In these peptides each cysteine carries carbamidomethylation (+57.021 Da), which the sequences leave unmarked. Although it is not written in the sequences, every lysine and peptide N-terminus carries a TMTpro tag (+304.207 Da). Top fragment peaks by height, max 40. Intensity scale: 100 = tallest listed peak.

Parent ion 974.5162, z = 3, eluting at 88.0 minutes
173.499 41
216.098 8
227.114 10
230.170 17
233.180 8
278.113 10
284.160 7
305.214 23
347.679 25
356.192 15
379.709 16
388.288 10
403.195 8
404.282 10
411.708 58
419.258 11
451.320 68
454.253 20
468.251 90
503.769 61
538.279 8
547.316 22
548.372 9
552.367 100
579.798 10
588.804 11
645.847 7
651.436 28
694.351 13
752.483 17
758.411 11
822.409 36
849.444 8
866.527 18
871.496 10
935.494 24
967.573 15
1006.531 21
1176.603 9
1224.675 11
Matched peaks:
y2 552.367
y1 451.320
b4 822.409
y3 651.436
b5 935.494
cleaved tag 305.214
b2 547.316
b6 1006.531
y5 866.527
y4 752.483
y6 967.573
b3 694.351
y9 1224.675
b1 419.258
b4-CH4SO 758.411
internal-NY 278.113
b5-CH4SO 871.496
b8-H2O 1176.603
internal-TN 216.098
Candidate: NQM(ox)QIASTLLNYGAETNTVTK
Certainty: 0.90
Mods: oxidation on M3; Intensity explained: 50%; Cleavages seen: 13 of 20; Observed mass: 2920.527 Da

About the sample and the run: The sample material stems from Rattus norvegicus. Recorded for this sample: material: whole brain. Protease used: trypsin. Mass spectrometer: Orbitrap Fusion. Fragmentation method: HCD.